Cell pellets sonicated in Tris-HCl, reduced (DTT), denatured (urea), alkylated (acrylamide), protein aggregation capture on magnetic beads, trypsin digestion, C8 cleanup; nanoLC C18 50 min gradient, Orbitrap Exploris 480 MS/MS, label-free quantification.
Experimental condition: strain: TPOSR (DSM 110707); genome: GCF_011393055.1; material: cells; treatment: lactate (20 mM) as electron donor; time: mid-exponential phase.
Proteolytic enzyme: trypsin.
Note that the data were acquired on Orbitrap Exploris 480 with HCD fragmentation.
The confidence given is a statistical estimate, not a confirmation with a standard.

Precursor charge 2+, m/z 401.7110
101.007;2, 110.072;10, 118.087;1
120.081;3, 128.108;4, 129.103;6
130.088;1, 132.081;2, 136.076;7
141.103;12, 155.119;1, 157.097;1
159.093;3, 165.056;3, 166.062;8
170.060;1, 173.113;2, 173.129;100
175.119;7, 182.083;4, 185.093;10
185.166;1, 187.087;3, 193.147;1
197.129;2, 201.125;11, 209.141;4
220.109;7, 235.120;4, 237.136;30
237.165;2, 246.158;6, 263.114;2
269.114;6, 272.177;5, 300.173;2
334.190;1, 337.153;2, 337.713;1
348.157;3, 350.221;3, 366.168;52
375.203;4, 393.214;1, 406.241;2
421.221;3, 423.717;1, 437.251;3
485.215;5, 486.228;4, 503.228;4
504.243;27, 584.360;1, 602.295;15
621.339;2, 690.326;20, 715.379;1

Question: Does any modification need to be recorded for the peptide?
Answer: No reportable modification.

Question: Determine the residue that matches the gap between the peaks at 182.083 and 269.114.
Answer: The match is serine (S): gap 87.031, residue mass 87.032.

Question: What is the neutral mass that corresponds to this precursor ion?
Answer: Subtract 1.00728 from the m/z and multiply the result by 2: 801.407 Da.

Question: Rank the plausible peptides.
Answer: SIVHPSY
Estimated confidence: 0.99
Other possibilities: none

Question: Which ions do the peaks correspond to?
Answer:
  173.129 a2
  366.168 y3
  237.136 VH internal
  602.295 y5
  201.125 b2
  110.072 immonium H
  185.093 PS internal
  136.076 immonium Y
  269.114 y2
  485.215 y4-H2O
  182.083 y1
  235.120 HP internal
  209.141 VH-CO internal
  503.228 y4
  437.251 b4
  421.221 VHPS internal
  350.221 IVH internal
  348.157 y3-H2O
  621.339 b6
  715.379 y6
  157.097 PS-CO internal
  334.190 VHP internal

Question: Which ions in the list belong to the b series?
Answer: b2, b4 and b6.

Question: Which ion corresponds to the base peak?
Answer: Ion a2 is the peak at m/z 173.129: the first 2 residues (SI), charge 1+, minus CO.

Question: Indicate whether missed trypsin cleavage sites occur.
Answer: It has none.

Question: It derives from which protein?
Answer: Serine protease 1 (PRSS1, P00760, Bos taurus), residues 93 to 99.